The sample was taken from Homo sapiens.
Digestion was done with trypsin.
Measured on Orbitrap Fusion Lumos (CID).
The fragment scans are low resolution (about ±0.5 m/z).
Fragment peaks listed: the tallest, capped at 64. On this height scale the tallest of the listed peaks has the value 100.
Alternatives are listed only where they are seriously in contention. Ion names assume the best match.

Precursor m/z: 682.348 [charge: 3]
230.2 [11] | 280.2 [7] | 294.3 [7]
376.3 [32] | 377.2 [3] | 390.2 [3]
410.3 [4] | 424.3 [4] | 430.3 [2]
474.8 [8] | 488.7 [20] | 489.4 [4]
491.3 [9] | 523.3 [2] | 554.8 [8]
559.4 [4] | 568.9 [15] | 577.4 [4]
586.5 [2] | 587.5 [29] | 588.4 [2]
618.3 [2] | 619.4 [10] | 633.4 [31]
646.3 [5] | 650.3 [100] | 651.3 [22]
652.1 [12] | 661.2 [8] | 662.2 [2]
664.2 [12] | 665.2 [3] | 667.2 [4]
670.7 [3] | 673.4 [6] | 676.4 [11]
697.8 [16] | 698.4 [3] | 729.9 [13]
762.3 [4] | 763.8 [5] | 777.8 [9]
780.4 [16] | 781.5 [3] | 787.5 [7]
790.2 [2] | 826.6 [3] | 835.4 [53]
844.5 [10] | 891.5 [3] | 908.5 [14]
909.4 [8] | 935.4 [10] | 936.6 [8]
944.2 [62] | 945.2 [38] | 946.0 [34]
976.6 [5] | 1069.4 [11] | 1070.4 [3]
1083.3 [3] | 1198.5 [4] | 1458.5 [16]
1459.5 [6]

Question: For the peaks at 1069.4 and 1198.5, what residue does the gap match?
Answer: The observed gap, 129.1, agrees with the residue mass of glutamate (E), 129.0.

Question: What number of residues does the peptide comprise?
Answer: Peptide length = 10 residues.

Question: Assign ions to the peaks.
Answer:
376.3 y1
491.3 y2
651.3 y3
780.4 y4
1069.4 y6
1198.5 y7
1458.5 y9
729.9 y9(2+)
587.5 b1
294.3 b1(2+)
424.3 b3(2+)
976.6 b4
488.7 b4(2+)
568.9 b5(2+)
633.4 b6(2+)
697.8 b7(2+)
777.8 b8(2+)
835.4 b9(2+)
762.3 y4-H2O
891.5 y5-H2O
559.4 a1
676.4 prec-H2O(3+)
377.2 y1 iso1
588.4 b1 iso1
781.5 y4 iso1
1070.4 y6 iso1
1459.5 y9 iso1

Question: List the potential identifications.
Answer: [TMT6plex]-K[TMT6plex]PYEC[Carbamidomethyl]EEC[Carbamidomethyl]DK[TMT6plex]
Certainty: 99%
Competing matches: n/a